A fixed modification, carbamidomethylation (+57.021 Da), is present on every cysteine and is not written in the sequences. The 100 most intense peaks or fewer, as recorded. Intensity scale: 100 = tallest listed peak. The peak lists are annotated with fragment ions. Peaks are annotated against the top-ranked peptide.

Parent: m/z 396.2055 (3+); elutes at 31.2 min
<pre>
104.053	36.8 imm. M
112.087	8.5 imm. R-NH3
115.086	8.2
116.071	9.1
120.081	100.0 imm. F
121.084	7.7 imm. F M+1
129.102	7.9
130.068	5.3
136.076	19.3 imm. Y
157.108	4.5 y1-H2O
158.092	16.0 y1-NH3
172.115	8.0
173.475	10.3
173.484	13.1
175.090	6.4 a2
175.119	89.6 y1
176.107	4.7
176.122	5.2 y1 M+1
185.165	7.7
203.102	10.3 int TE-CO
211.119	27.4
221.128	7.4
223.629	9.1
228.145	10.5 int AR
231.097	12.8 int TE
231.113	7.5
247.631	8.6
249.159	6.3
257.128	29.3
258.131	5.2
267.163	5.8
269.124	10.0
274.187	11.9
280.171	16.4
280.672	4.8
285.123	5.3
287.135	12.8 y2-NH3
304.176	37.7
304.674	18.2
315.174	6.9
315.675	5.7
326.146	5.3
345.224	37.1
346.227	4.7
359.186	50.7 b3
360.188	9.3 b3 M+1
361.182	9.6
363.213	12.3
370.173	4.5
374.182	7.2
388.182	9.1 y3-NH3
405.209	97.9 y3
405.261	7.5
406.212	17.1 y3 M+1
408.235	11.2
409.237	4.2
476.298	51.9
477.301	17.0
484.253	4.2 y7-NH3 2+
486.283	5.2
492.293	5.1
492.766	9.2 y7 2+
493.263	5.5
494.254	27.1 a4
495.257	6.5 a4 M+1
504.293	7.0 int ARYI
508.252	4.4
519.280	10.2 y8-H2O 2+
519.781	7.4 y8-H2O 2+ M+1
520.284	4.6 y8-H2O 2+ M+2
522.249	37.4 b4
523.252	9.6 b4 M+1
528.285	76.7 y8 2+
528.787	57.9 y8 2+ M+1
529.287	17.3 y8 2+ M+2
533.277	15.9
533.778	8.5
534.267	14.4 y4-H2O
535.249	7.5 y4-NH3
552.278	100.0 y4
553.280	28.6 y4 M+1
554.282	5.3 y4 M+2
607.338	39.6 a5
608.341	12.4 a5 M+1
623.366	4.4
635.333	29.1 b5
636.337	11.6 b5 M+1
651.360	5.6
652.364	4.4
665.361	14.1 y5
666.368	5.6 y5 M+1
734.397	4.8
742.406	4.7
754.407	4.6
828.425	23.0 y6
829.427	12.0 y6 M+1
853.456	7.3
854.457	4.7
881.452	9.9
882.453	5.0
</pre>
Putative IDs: {"MARYIFTER": "99%"}
Error: -1.5 ppm | Backbone bonds with an ion: 7 of 8 | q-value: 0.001 | Protein: Small ribosomal subunit protein uS2 (rpsB, T0D3P8) | Protein's organism: Alicyclobacillus acidoterrestris | Neutral mass: 1185.595 Da

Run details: Taxon: Alicyclobacillus acidoterrestris. The study asks how the juice-spoilage bacterium Alicyclobacillus acidoterrestris responds to acid stress at the level of protein phosphorylation. Log-phase cells were moved into medium at pH 2.0, 2.5, 3.0 or 4.0 (control) for 20 or 60 minutes and analysed by quantitative phosphoproteomics. Recorded for this sample: material: cells; medium: AAM medium. Digest: trypsin. For these measurements the instrument was Q Exactive HF and fragmentation was done by HCD.